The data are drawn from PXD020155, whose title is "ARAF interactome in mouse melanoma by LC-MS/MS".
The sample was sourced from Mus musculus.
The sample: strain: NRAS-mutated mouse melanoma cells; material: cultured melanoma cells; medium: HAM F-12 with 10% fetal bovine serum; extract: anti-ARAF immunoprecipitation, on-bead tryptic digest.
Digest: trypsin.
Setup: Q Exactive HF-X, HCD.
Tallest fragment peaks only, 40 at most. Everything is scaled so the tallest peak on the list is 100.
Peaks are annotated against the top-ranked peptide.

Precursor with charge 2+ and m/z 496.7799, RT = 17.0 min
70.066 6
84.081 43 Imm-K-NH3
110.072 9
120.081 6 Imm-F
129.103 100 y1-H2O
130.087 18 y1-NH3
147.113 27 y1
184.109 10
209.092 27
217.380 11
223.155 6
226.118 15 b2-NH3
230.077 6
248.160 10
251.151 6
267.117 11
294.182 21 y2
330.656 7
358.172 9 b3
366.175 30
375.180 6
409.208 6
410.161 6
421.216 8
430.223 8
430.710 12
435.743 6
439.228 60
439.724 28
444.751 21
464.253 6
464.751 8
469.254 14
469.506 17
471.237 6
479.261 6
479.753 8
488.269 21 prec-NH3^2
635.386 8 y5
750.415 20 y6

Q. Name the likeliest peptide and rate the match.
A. NKDNVKFK
Probability correct: 0.99

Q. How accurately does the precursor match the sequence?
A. The m/z calculates to 496.7798, so the error is +0.2 ppm.

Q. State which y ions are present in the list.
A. y1, y2, y5 and y6.